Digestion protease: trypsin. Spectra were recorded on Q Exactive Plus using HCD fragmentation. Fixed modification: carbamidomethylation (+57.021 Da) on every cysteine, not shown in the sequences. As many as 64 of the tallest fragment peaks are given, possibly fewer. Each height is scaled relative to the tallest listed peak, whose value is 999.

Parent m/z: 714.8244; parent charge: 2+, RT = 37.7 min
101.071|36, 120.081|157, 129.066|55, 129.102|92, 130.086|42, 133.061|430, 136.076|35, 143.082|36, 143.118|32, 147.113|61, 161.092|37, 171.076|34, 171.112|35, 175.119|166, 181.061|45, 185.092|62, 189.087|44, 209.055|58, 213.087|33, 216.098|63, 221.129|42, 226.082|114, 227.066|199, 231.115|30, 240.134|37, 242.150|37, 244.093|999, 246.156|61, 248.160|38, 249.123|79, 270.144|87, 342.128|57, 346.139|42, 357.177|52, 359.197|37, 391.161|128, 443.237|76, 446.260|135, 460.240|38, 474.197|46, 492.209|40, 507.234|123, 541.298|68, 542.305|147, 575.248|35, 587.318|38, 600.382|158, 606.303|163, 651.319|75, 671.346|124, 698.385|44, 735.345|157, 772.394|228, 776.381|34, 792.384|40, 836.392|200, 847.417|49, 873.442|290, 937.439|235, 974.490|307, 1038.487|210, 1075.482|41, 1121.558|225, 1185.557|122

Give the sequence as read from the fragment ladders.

The precursor is at m/z 714.8244, its charge is 2+, and its neutral mass is 1427.634 Da.

y-ion series, C-terminus onward, starting at 19.018 (water plus a proton):
y1 175.119: +156.101 = R
y2 246.156: +71.037 = A
y4 507.234: +261.078 = a gap consistent with C(+57.02) + T, or M(+15.99) + N
y5 606.303: +99.069 = V
y6 735.345: +129.042 = E
y7 836.392: +101.047 = T
y8 937.439: +101.047 = T
y9 1038.487: +101.048 = T
y10 1185.557: +147.070 = F
Final y -> MH+: 243.08 = a gap consistent with D + Q, or E + N, or G + W

b ladder, starting at 1.007 for a proton, read from the N-terminus:
b2 244.093: +243.086 = a gap consistent with D + Q, or E + N, or G + W
b3 391.161: +147.068 = F
b4 492.209: +101.048 = T

These steps get as far as <gap 243.086>FTTTEV<gap 261.078>AR, leaving the gaps open.

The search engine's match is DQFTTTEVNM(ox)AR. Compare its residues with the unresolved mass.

- DQ: calculated 243.086, observed 243.086
- NM(ox): calculated 261.078, observed 261.078
Its calculated mass is 1427.635 Da, and the precursor gives 1427.634.

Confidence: confident, 99%
Annotation:
175.119  y1
246.156  y2
507.234  y4
606.303  y5
735.345  y6
836.392  y7
937.439  y8
1038.487  y9
1185.557  y10
244.093  b2
391.161  b3
492.209  b4
443.237  y4-CH4SO
542.305  y5-CH4SO
671.346  y6-CH4SO
772.394  y7-CH4SO
873.442  y8-CH4SO
974.490  y9-CH4SO
1121.558  y10-CH4SO
226.082  b2-H2O
227.066  b2-NH3
474.197  b4-H2O
575.248  b5-H2O
216.098  a2
221.129  internal FT-CO
249.123  internal FT
101.071  imm. Q
120.081  imm. F